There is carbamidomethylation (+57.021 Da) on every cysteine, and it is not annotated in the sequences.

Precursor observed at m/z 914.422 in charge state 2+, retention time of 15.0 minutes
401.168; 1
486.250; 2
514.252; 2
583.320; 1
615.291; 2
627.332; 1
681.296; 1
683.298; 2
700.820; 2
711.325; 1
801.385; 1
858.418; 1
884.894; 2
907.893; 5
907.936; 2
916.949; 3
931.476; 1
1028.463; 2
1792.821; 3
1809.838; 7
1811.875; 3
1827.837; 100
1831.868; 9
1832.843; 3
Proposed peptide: [-17.0265]-QVAFHDTDASGVAHFSR
Posterior probability: 60%
Precursor neutral mass: 1826.829 Da
What each peak is: precursor = 1827.84 | b(6) = 681.30 | y(9) = 931.48

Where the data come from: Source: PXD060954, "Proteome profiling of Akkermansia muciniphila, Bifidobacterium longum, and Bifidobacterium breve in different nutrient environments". organism=Akkermansia muciniphila ATCC BAA-835. The sample: strain: ATCC BAA-835; treatment: monoculture; medium: BHI base medium; material: cell pellet; time: 24 h. Proteins were subjected to digestion with trypsin. MS used: timsTOF Pro.